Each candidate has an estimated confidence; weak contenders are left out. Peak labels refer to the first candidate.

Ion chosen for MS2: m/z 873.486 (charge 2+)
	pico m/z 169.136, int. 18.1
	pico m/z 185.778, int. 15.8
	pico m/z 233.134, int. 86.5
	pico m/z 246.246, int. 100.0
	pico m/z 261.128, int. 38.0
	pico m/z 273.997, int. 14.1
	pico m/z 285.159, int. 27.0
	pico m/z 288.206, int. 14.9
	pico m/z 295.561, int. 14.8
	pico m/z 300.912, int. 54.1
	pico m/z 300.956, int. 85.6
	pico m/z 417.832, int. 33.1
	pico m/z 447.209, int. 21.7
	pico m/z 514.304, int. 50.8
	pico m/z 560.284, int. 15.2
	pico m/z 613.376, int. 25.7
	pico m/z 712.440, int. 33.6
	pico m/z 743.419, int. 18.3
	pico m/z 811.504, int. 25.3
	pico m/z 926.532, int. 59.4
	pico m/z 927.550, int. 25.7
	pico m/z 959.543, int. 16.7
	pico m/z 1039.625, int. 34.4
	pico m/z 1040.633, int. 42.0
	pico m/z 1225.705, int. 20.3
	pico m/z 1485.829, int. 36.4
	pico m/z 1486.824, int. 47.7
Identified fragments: y2 at 288.206; y4 at 514.304; y5 at 613.376; y6 at 712.440; y7 at 811.504; y8 at 926.532; y9 at 1039.625; y10 at 1225.705; y12 at 1485.829; y12++ at 743.419; b2 at 261.128; a2 at 233.134; int. PYW at 447.209; y9 iso1 at 1040.633; y12 iso1 at 1486.824
Leading candidate: M(ox)LPYWLDVVVPELR, 90%
Modifications: oxidation on M1; Theoretical neutral mass: 1744.9222 Da; Cleavages seen: 9 of 13; Protein: 2,3-bisphosphoglycerate-dependent phosphoglycerate mutase (gpmA, A0AB35G0E4); Measured neutral mass: 1744.957 Da

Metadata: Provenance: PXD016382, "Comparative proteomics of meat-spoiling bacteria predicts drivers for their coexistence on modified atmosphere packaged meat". Experimental condition: material: bacterial cells; medium: meat simulation medium; time: exponential growth phase. enzyme=trypsin. The fragmentation method was HCD, and the measurements were made on Q Exactive HF-X.